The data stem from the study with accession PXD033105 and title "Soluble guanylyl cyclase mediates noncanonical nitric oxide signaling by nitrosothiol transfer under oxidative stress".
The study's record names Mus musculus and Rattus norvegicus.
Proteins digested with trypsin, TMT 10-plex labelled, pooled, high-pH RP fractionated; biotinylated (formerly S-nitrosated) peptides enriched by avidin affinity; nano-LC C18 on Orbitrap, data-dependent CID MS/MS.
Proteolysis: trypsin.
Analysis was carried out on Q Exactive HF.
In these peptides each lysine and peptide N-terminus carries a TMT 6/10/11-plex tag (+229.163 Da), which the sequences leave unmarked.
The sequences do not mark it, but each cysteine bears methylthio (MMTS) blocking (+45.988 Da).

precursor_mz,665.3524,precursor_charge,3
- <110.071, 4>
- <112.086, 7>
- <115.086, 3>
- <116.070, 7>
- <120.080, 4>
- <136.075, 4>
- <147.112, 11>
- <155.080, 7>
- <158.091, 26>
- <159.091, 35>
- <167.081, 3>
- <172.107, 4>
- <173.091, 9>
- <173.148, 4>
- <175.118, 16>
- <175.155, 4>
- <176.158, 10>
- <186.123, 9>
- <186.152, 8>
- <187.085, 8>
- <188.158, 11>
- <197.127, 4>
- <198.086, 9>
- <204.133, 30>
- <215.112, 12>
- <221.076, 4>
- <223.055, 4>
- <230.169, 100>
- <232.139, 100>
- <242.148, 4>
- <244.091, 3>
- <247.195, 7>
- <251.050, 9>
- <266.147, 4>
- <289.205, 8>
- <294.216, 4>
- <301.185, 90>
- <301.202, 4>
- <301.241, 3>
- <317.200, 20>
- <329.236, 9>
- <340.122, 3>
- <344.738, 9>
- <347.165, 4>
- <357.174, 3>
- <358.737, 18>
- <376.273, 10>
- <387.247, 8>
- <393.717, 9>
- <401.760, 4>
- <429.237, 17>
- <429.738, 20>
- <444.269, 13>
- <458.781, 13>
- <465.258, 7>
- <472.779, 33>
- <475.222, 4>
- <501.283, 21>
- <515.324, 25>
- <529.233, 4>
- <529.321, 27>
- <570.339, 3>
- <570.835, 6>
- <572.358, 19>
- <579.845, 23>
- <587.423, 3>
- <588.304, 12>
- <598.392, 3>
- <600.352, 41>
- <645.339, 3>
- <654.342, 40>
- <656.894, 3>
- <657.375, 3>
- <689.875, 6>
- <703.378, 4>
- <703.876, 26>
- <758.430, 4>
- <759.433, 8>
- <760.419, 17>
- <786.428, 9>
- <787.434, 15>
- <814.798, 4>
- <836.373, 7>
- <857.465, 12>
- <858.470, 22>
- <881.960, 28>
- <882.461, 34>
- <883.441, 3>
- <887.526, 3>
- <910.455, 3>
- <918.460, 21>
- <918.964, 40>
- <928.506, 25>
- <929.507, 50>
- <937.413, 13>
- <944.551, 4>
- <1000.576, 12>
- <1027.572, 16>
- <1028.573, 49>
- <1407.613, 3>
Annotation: 175.118 = y1 | 232.139 = y2 | 347.165 = y3 | 475.222 = y4 | 588.304 = y5 | 836.373 = y7 | 937.413 = y8 | 587.423 = b1 | 294.216 = b1^2 | 358.737 = b2^2 | 387.247 = b3^2 | 887.526 = b5 | 444.269 = b5^2 | 944.551 = b6 | 472.779 = b6^2 | 529.321 = b7^2 | 579.845 = b8^2 | 654.342 = b9^2 | 703.876 = b10^2 | 760.419 = b11^2 | 881.960 = b13^2 | 158.091 = y1-NH3 | 215.112 = y2-NH3 | 570.835 = b8-H2O^2 | 645.339 = b9-H2O^2 | 244.091 = internal-EGG | 357.174 = internal-LQD | 112.086 = imm. R-NH3 | 230.169 = whole tag | 882.461 = b13^2 isotope
Best candidate: KEGGGGITCVLQDGR, 0.99
Modified residues: only the fixed ones
Theoretical neutral mass: 1993.0491 Da
Mass error: -6.9 ppm
Share of listed intensity explained: 41%
Observed mass: 1993.035 Da